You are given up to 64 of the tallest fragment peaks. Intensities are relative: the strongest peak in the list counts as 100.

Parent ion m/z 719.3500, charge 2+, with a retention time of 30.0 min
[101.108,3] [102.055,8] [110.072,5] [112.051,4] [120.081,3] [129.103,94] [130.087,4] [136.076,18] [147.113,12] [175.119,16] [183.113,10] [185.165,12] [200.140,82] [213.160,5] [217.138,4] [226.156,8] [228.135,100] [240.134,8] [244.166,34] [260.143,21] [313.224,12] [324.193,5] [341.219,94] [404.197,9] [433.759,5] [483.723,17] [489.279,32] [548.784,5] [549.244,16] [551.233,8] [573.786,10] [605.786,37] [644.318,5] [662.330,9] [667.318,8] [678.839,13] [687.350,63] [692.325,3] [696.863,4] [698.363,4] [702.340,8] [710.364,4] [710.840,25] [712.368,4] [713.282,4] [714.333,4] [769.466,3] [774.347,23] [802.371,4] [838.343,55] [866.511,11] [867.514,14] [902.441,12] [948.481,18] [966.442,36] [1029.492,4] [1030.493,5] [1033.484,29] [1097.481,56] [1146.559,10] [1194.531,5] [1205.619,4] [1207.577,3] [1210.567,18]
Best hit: NLIMKGTEM(+15.99)C(+57.02)PK
Match confidence: 99%
Alternatives: -
Mods: oxidation on M9 and carbamidomethylation on C10
Precursor mass error: +2.0 ppm
Backbone bonds with an ion: 9 of 11
Source protein: Pre-mRNA-processing factor 6 (PRPF6, O94906)
Organism: Homo sapiens
Matched peaks: imm(K) at 101.108, imm(E) at 102.055, y1-H2O+ at 129.103, y1-NH3+ at 130.087, y1+ at 147.113, a2+ at 200.140, y2-H2O+ at 226.156, b2+ at 228.135, y2+ at 244.166, int. MK at 260.143, a3+ at 313.224, b3-NH3+ at 324.193, b3+ at 341.219, y3+ at 404.197, y8++ at 483.723, y9++ at 549.244, y4+ at 551.233, y10-CH4SO++ at 573.786, y10++ at 605.786, y11++ at 662.330, parent-CH4SO++ at 687.350, parent-NH3++ at 710.840, y7-CH4SO+ at 774.347, y7+ at 838.343, y8-CH4SO+ at 902.441, y8+ at 966.442, y9-CH4SO+ at 1033.484, y9+ at 1097.481, b10+ at 1194.531, y10+ at 1210.567

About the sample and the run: Sample organism: Homo sapiens. Experimental condition: strain: K562; material: nuclear fraction; extract: total protein; method: nanoLC-MS/MS Q Exactive Plus, data-dependent. Digestion was done with trypsin. Fragmentation was carried out by HCD.